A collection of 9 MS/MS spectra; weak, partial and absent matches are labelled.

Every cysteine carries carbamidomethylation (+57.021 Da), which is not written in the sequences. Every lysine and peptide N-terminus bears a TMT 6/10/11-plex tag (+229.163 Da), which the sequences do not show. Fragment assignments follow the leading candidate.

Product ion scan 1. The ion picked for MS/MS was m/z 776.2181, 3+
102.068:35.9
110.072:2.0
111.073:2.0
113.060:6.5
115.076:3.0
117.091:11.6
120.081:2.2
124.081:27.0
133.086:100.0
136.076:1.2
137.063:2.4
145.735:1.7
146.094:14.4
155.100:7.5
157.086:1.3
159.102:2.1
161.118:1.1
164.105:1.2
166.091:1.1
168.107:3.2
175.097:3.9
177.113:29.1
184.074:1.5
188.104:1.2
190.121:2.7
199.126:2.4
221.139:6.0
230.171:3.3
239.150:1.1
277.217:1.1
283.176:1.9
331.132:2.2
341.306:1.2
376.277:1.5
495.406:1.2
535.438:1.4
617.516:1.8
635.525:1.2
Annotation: none
Best match: no peptide assigned
Neutral mass: 2325.632 Da

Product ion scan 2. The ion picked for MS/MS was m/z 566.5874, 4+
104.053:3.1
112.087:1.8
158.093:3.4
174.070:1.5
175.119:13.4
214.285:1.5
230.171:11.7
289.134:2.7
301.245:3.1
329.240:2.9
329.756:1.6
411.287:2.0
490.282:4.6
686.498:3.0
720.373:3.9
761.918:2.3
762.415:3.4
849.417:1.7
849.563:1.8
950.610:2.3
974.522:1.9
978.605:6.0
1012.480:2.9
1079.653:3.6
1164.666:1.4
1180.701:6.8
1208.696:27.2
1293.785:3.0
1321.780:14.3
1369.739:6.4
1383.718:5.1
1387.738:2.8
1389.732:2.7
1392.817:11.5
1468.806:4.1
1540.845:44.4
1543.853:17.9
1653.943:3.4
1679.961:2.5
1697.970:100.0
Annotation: none
Best match: unidentified
Neutral mass: 2262.320 Da

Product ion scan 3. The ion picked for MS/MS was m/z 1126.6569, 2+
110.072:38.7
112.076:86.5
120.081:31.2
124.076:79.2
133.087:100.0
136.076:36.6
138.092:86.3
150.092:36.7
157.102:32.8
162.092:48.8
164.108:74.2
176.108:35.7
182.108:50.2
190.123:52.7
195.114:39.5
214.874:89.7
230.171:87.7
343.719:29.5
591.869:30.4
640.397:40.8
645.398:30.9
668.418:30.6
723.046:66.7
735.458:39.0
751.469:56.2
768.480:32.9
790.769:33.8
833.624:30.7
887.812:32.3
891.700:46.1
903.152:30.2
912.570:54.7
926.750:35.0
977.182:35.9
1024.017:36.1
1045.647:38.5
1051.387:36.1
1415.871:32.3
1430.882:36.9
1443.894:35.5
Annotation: none
Best match: none found
Neutral mass: 2251.299 Da

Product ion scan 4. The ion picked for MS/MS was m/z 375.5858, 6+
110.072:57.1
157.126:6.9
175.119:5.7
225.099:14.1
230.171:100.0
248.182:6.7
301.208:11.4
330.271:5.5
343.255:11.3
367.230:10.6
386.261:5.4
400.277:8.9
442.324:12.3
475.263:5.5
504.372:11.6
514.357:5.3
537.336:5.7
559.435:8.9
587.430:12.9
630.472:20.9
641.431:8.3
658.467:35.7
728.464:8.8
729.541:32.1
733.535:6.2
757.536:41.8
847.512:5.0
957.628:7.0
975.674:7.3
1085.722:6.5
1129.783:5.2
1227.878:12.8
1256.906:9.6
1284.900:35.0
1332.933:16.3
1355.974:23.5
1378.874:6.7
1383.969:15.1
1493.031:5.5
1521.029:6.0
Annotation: none
Best match: no confident match
Neutral mass: 2247.471 Da

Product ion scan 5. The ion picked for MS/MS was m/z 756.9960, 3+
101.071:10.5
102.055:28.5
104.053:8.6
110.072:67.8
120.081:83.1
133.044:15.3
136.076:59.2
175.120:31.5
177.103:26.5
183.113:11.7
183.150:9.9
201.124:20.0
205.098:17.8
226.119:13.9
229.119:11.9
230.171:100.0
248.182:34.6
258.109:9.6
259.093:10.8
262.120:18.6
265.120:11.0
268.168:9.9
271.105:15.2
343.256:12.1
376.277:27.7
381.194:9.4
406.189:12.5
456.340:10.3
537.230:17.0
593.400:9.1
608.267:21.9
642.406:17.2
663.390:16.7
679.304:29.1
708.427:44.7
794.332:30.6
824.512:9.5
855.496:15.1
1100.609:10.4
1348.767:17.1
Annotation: none
Best match: none found
Neutral mass: 2267.966 Da

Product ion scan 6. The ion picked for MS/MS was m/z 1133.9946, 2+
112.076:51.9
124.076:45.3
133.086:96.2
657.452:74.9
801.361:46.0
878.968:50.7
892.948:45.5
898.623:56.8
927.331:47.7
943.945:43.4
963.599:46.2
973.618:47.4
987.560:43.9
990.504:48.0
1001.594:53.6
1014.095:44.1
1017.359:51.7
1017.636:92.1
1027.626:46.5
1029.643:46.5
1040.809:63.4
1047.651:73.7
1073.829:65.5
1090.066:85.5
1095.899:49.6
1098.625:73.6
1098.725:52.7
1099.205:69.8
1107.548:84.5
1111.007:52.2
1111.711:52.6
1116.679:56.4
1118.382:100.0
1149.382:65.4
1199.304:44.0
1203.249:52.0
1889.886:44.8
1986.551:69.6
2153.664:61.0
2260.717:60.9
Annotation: none
Best match: unidentified
Neutral mass: 2265.975 Da

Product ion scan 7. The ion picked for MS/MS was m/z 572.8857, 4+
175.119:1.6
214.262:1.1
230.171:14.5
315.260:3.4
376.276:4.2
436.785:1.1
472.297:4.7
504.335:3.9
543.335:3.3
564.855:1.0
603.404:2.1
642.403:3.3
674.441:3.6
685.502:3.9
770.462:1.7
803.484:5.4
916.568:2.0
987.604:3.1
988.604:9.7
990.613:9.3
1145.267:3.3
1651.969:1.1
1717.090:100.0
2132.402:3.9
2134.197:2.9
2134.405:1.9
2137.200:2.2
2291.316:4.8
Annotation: none
Best match: unknown
Neutral mass: 2287.514 Da

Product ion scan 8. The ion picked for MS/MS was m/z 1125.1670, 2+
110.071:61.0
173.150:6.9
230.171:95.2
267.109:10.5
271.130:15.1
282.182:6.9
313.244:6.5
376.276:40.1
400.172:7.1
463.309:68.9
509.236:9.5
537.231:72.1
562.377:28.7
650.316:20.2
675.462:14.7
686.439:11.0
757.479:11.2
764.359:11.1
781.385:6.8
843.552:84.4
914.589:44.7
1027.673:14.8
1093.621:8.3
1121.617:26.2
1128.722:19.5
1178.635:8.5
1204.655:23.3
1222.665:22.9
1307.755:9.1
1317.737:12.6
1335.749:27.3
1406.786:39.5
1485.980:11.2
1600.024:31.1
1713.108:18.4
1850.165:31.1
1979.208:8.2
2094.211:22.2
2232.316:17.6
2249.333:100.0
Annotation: none
Best match: no confident match
Neutral mass: 2248.319 Da

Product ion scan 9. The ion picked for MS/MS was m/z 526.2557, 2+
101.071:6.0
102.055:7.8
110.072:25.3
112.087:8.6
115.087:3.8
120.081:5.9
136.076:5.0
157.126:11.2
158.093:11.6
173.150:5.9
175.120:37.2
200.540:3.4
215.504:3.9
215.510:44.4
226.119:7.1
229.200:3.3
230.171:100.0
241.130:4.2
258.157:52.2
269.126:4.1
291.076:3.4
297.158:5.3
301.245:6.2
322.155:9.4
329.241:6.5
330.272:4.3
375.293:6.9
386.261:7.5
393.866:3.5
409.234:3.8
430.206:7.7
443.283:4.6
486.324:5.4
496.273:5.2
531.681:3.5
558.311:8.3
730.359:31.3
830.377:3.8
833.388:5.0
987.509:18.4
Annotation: none
Best match: no peptide assigned
Neutral mass: 1050.497 Da

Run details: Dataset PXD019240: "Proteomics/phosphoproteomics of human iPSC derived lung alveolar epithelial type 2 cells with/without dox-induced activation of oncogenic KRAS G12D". Derived from Homo sapiens. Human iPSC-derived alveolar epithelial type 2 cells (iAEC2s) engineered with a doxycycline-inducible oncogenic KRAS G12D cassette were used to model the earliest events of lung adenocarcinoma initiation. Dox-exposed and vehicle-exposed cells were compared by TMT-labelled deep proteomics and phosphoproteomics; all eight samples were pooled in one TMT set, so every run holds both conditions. enzyme=trypsin. Measured on Q Exactive HF-X. Processing: isotope clusters collapsed and converted to charge 1; other peaks left as measured.